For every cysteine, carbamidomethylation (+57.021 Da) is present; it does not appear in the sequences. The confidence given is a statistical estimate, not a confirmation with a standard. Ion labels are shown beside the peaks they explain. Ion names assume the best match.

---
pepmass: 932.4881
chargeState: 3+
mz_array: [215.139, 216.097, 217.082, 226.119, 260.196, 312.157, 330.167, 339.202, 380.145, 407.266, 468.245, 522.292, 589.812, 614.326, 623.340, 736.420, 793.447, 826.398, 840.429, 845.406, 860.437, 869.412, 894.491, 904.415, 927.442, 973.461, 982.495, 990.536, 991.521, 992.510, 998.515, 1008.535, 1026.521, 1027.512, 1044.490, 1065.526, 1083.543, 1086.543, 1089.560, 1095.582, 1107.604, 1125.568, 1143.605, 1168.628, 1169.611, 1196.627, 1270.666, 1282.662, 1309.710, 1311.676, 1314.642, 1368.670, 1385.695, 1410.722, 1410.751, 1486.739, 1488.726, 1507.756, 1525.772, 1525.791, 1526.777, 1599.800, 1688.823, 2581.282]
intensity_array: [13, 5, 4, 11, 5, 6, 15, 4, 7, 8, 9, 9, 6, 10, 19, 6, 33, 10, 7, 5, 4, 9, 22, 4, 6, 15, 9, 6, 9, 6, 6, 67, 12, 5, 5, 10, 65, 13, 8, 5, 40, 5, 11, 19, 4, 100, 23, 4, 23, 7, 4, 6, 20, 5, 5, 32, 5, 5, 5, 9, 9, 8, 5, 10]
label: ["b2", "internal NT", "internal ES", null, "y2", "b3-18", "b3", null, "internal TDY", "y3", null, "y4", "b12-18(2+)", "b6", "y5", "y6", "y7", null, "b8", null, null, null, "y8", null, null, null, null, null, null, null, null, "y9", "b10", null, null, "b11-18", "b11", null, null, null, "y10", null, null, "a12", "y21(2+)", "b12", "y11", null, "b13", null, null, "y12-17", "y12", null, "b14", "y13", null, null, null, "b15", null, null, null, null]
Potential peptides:
* TIDAGRPESVGIITDYVNTGLTDFIK	0.99
Modifications: none; Formula: C124H199N31O42; Monoisotopic mass: 2794.4389 Da; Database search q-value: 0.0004; Protein: Peptide hydrolase (BJF96_g2370, A0A366PI65); Location: 282-307; Observed mass: 2794.442 Da; Order not fixed by the main ion series: T1-I2, A4-G5, P7-E8, S9-V10, I25-K26

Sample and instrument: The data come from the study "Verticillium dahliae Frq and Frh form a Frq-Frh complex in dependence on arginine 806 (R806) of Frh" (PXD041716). Species: Verticillium dahliae JR2. Sample conditions: strain: JR2; material: mycelium; medium: simulated xylem medium; time: 2 days; extract: GFP pull-down eluate. The protease used was trypsin. Acquired on Q Exactive HF. Multiply charged fragments may be listed at their singly charged m/z, since the data were charge-deconvoluted.